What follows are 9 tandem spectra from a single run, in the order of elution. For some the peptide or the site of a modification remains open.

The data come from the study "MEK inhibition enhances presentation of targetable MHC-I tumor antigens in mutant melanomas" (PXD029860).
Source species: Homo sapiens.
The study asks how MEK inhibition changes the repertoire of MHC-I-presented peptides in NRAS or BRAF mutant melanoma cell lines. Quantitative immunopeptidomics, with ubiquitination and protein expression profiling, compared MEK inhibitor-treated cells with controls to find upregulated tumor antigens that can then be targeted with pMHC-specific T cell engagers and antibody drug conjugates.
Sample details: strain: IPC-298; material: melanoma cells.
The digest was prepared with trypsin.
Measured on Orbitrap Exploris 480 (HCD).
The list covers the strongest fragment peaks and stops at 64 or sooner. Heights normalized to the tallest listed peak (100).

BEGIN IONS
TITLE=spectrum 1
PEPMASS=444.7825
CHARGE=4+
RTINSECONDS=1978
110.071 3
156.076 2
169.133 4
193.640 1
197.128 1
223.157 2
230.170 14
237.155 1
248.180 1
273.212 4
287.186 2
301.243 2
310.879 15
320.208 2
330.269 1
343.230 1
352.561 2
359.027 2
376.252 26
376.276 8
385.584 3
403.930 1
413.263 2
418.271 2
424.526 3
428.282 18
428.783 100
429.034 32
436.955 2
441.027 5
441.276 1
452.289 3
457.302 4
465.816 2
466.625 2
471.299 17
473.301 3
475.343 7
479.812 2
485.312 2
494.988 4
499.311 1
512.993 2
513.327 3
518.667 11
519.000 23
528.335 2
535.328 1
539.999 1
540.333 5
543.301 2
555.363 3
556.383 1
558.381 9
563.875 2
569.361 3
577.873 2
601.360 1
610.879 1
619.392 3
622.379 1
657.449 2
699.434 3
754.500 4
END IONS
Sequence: (tmt)-RSQK(tmt)PVM(ox)VK(tmt) - 90%
Intensity explained: 55%
From protein: Large ribosomal subunit protein eL28 (RPL28, P46779)
Position in protein: 119-127
Fragment ions:
ion	m/z
y1	376.28
y2	475.34
y3	622.38
b1++	193.64
b2	473.30
b2++	237.16
b3	601.36
b4++	479.81
b4+++	320.21
b5++	528.34
b5+++	352.56
b6++	577.87
b6+++	385.58
y3-CH4SO	558.38
y4-CH4SO	657.45
y5-CH4SO	754.50
b4-NH3++	471.30
b6-NH3++	569.36
p-CH4SO++++	428.78
whole tag	230.17
p-CH4SO++++ isotope	429.03

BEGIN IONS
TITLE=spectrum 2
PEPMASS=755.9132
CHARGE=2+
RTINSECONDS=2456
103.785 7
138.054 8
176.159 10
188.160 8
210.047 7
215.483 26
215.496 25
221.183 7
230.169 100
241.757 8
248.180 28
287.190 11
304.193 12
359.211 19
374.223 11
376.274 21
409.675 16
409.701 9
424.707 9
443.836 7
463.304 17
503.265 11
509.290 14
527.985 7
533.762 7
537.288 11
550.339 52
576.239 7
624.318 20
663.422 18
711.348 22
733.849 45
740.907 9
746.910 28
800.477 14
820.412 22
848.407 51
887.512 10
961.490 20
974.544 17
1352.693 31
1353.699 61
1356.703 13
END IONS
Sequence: (tmt)-GSYSSHISSK(tmt) - 99%
Intensity explained: 55%
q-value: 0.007
Fragment ions:
ion	m/z
y1	376.27
y2	463.30
y3	550.34
y4	663.42
y5	800.48
y6	887.51
y7	974.54
b1	287.19
b2	374.22
b3	537.29
b4	624.32
b5	711.35
b6	848.41
b6++	424.71
b7	961.49
a3	509.29
a6	820.41
p-H2O++	746.91
whole tag	230.17

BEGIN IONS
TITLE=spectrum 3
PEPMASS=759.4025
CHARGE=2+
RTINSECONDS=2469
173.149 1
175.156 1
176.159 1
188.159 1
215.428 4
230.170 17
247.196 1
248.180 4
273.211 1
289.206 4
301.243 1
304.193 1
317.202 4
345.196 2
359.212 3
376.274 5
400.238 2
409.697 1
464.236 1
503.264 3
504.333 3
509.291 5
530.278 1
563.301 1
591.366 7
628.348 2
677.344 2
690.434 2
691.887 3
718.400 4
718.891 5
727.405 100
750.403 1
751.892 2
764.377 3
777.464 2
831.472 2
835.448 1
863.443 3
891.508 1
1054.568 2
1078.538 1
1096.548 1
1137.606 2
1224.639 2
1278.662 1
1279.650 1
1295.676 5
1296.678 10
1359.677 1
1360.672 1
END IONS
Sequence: (tmt)-SM(ox)YNSVSQK(tmt) - 90%
Intensity explained: 68%
From protein: Cap-specific mRNA (nucleoside-2'-O-)-methyltransferase 1 (CMTR1, Q8N1G2)
Position in protein: 85-93
Fragment ions:
ion	m/z
y1	376.27
y2	504.33
y3	591.37
y4	690.43
y5	777.46
y6	891.51
y7	1054.57
b1	317.20
b2	464.24
y8-CH4SO	1137.61
b2-CH4SO	400.24
b3-CH4SO	563.30
b4-CH4SO	677.34
b5-CH4SO	764.38
b6-CH4SO	863.44
b8-CH4SO	1078.54
a1	289.21
p-CH4SO++	727.41
p-H2O++	750.40
whole tag	230.17

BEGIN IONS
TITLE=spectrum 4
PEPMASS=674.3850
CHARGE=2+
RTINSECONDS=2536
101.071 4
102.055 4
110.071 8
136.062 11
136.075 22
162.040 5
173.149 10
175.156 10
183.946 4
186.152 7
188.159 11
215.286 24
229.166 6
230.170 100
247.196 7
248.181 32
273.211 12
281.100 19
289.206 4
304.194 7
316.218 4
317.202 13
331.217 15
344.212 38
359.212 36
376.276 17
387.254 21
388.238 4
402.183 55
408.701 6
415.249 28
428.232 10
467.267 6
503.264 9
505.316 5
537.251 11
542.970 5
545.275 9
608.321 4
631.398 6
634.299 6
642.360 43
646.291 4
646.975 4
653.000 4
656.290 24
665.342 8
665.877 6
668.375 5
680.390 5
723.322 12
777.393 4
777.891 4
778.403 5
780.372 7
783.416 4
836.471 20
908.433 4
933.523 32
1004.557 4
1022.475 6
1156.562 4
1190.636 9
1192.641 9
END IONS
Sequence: (tmt)-NAPPAYEK(tmt) - 99%
Intensity explained: 38%
From protein: Melanoma antigen recognized by T-cells 1 (MLANA, Q16655)
Position in protein: 99-106
Fragment ions:
ion	m/z
y1	376.28
y2	505.32
y3	668.38
y5	836.47
y6	933.52
y6++	467.27
y7	1004.56
b1	344.21
b2	415.25
b5	680.39
a1	316.22
a2	387.25
p-NH3++	665.88
Imm-E	102.06
Imm-Y	136.08
whole tag	230.17

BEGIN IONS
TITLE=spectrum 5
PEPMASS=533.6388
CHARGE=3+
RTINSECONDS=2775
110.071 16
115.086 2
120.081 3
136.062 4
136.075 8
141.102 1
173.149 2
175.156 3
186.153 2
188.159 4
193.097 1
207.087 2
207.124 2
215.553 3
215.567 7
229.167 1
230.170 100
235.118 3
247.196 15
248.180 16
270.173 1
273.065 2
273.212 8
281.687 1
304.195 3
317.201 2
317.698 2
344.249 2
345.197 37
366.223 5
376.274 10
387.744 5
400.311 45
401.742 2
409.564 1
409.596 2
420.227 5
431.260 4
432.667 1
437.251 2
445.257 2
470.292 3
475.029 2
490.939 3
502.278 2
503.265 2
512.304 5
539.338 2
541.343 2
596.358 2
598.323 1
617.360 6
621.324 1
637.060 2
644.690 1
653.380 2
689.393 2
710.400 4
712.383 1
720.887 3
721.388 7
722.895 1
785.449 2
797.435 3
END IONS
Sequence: (tmt)-RTFPASGGGYK(tmt) - 99%
Intensity explained: 41%
From protein: Insulin receptor substrate 2 (IRS2, Q9Y4H2)
Position in protein: 718-728
Fragment ions:
ion	m/z
y1	376.27
y2	539.34
y2++	270.17
y3	596.36
y4	653.38
y5	710.40
y6	797.44
b3++	317.70
b4++	366.22
b5++	401.74
b6++	445.26
b8++	502.28
y10-H2O++	598.32
b2-NH3	470.29
b3-NH3	617.36
b5-NH3	785.45
Imm-F	120.08
Imm-Y	136.08
whole tag	230.17

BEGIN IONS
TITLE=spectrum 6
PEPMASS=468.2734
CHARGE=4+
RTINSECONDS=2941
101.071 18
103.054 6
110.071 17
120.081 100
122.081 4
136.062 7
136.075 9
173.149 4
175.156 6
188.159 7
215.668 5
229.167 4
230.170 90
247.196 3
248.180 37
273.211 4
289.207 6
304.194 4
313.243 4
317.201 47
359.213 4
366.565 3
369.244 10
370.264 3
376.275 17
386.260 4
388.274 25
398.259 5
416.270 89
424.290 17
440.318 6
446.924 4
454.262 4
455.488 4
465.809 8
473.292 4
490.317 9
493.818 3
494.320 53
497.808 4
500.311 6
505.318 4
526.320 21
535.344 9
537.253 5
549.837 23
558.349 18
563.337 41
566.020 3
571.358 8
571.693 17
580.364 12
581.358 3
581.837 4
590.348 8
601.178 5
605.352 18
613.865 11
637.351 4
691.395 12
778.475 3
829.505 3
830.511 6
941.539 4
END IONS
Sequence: (tmt)-SVFQQGM(ox)K(tmt)NK(tmt) - 99%
Intensity explained: 67%
Fragment ions:
ion	m/z
y1	376.28
y2	490.32
y3++	424.29
y4++	497.81
y5++	526.32
y6++	590.35
b1	317.20
b2	416.27
b3	563.34
b4	691.40
y2-NH3	473.29
y4-CH4SO++	465.81
y5-CH4SO++	494.32
y6-CH4SO++	558.35
y6-NH3++	581.84
b2-H2O	398.26
a1	289.21
a2	388.27
a3	535.34
Imm-Q	101.07
Imm-F	120.08
whole tag	230.17

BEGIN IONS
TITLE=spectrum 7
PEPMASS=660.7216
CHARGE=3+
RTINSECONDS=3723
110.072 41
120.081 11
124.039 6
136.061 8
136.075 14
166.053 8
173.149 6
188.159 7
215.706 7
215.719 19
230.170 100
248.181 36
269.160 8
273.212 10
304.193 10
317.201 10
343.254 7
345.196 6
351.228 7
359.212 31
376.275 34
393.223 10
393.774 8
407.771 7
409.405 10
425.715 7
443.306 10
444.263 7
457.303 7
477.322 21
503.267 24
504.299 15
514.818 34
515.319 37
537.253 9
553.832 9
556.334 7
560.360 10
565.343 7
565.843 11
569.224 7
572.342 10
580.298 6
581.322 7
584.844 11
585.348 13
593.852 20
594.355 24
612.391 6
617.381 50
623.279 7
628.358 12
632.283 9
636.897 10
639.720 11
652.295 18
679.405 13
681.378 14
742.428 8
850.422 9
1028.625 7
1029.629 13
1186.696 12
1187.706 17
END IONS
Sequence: (tmt)-RTLTLVDTGIGM(ox)TK(tmt) - 70%; alternatively (tmt)-RTLTIVDTGIGM(ox)TK(tmt) - 25%
Fragment ions for the leading candidate:
ion	m/z
y1	376.28
y2	477.32
y4	681.38
b4++	351.23
b5++	407.77
b6++	457.30
b7	1028.63
b7++	514.82
b8++	565.34
b9	1186.70
b9++	593.85
y3-CH4SO	560.36
y4-CH4SO	617.38
b8-H2O++	556.33
b9-H2O++	584.84
whole tag	230.17
b7++ isotope	515.32
b9-H2O++ isotope	585.35
b9++ isotope	594.36
b9 isotope	1187.71

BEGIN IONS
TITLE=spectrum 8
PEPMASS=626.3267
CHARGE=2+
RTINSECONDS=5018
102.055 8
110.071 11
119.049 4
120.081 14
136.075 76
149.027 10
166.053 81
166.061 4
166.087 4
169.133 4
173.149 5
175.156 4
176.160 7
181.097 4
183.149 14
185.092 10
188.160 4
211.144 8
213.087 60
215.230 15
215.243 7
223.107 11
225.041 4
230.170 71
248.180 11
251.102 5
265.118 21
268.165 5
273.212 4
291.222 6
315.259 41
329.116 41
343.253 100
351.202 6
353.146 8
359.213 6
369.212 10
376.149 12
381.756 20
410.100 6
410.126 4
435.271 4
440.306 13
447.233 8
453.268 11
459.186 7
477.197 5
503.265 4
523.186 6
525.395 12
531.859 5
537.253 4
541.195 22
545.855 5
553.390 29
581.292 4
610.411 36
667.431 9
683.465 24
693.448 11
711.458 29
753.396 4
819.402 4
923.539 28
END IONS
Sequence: (tmt)-LPIGTPDYM(ox) - 99%
Intensity explained: 76%
From protein: Citron Rho-interacting kinase (CIT, O14578)
Position in protein: 256-264
Fragment ions:
ion	m/z
y1	166.05
y2	329.12
y4	541.20
b1	343.25
b2	440.31
b3	553.39
b4	610.41
b5	711.46
b7	923.54
y1-CH4SO	102.06
y2-CH4SO	265.12
y4-CH4SO	477.20
y4-H2O	523.19
b5-H2O	693.45
a1	315.26
a3	525.40
a5	683.47
PI-CO internal	183.15
PD-CO internal	185.09
PI internal	211.14
PD internal	213.09
PIG internal	268.17
PIGT internal	369.21
PDY internal	376.15
PIGTPD internal	581.29
Imm-Y	136.08
whole tag	230.17

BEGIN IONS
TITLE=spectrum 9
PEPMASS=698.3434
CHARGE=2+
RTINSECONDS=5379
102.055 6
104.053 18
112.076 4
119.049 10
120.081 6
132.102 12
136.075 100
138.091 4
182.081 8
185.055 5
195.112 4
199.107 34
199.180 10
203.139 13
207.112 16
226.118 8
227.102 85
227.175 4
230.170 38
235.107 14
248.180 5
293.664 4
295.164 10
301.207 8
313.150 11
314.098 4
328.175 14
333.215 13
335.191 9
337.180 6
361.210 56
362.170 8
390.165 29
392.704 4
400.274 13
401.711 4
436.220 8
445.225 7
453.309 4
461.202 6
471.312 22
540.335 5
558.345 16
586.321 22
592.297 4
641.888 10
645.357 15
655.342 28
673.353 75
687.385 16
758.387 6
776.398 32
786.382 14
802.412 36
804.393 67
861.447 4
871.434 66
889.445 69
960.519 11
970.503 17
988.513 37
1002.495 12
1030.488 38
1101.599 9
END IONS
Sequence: (tmt)-MPQSMPEYAL - 99%
Intensity explained: 48%
From protein: Lon protease homolog 2, peroxisomal (LONP2, Q86WA8)
Position in protein: 300-309
Fragment ions:
ion	m/z
y1	132.10
y2	203.14
y5	592.30
b1	361.21
b3	586.32
b4	673.35
b5	804.39
b7	1030.49
b4-H2O	655.34
b5-H2O	786.38
a1	333.22
a4	645.36
a5	776.40
a7	1002.50
PQS internal	313.15
PEY internal	390.17
PEYA internal	461.20
Imm-E	102.06
Imm-M	104.05
Imm-Y	136.08
whole tag	230.17